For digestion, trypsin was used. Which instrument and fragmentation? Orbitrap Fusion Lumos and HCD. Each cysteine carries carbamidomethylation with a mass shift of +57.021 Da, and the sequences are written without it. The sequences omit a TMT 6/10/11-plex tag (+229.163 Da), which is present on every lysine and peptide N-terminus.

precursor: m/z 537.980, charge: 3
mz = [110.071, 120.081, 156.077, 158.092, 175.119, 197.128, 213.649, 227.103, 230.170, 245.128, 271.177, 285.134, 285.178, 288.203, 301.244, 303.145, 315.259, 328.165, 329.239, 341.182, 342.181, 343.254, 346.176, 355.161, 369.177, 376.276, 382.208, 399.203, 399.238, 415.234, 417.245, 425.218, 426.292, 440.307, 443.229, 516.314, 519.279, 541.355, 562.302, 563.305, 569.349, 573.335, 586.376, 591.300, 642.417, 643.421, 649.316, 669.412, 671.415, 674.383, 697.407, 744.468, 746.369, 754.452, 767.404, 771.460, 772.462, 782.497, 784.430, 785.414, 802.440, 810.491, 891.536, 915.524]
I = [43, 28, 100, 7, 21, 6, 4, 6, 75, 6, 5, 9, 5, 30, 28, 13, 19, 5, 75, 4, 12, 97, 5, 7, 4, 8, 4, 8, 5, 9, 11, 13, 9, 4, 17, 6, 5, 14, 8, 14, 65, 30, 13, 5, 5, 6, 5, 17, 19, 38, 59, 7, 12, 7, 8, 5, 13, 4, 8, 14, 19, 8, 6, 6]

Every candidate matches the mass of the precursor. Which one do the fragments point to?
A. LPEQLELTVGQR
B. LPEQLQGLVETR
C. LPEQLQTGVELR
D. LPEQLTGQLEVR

It is C, LPEQLQTGVELR.

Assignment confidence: high, 99%
Fragment annotation: y1-NH3 (158.092), y1 (175.119), internal PE (227.103), whole tag (230.170), y2-NH3 (271.177), y2 (288.203), a1 (315.259), b1 (343.254), internal PEQ (355.161), y3-H2O (399.238), y3 (417.245), b2 (440.307), y4 (516.314), a3 (541.355), b3 (569.349), y5 (573.335), a4 (669.412), y6 (674.383), b4 (697.407), a5 (782.497), y7-H2O (784.430), y7-NH3 (785.414), y7 (802.440), b5 (810.491), y8 (915.524)